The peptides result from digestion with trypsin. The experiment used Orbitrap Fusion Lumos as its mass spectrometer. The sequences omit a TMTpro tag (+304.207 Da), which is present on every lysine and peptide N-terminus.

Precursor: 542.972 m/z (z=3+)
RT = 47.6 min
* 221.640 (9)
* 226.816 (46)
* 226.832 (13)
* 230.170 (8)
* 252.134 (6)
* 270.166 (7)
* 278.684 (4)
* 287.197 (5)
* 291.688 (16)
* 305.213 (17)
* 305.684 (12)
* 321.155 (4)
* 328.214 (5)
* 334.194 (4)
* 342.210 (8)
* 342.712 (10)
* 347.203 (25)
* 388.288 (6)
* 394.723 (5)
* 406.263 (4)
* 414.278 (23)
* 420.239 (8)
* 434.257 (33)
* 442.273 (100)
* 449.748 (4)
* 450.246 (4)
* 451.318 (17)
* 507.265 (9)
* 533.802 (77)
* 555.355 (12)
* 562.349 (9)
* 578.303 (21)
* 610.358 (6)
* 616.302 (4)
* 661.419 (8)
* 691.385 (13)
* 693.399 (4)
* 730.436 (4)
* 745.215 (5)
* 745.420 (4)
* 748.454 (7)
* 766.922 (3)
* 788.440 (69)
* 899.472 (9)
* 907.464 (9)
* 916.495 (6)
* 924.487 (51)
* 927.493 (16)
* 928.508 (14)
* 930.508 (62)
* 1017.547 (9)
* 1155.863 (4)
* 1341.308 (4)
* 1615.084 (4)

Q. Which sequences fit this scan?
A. HPATQPLAGFQR (confident)

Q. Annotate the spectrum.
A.
450.246,y3 +FQR
507.265,y4 +G
578.303,y5 +A
691.385,y6 +L
788.440,y7 +P
394.723,y7 2+
916.495,y8 +Q
1017.547,y9 +T
442.273,b1 +H
221.640,b1 2+
270.166,b2 2+ +P
610.358,b3 +A
305.684,b3 2+
420.239,b5 2+ +TQ
899.472,y8-NH3
693.399,b4-H2O
347.203,b4-H2O 2+
414.278,a1
305.213,cleaved tag

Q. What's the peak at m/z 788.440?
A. That peak, m/z 788.440, is y7: the last 7 residues (PLAGFQR), charge 1+.

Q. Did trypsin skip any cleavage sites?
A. The peptide contains none.

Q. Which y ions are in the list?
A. y3, y4, y5, y6, y7, y8 and y9.